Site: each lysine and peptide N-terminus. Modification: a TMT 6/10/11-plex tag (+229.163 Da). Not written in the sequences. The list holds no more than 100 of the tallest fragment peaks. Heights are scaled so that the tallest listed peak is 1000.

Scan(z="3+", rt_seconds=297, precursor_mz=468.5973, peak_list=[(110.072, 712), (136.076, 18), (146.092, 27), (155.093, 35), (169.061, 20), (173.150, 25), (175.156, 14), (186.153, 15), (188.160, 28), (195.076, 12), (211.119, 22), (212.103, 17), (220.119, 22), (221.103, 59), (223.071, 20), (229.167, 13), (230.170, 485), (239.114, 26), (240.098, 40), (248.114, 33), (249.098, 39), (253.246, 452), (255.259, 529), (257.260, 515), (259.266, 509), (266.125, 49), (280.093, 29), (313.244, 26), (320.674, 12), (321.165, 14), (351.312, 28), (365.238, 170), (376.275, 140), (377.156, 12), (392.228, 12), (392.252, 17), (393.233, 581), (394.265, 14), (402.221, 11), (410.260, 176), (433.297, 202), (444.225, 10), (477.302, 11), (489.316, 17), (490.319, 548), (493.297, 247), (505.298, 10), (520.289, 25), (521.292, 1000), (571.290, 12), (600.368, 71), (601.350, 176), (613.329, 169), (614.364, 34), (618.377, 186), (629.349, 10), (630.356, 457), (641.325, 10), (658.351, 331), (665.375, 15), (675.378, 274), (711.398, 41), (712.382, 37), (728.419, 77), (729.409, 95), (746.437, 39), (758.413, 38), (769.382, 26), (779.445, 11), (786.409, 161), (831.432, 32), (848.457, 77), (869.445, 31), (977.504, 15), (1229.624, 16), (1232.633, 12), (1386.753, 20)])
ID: YQHQQGGK (prob. 99%)
Modified residues: only the fixed ones | Calculated mass: 1402.7723 Da | Matched intensity: 61% | Bond coverage: 7 of 7 | Observed mass: 1402.770 Da
Ions assigned:
imm. H	110.07
imm. Y	136.08
whole tag	230.17
int(QH)	266.13
b3-H2O(2+)	320.67
b3-NH3(2+)	321.17
a1	365.24
y1	376.28
b1	393.23
y2	433.30
y3	490.32
a2	493.30
b2	521.29
y4-H2O	600.37
y4-NH3	601.35
y4	618.38
a3	630.36
b3-NH3	641.33
b3	658.35
y5-NH3	729.41
y5	746.44
a4	758.41
b4-NH3	769.38
b4	786.41

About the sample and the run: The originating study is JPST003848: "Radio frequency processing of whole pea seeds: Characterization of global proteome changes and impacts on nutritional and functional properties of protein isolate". Sample origin: Lathyrus oleraceus subsp. oleraceus. Proteins were proteolysed with trypsin. Instrument for these spectra: Q Exactive.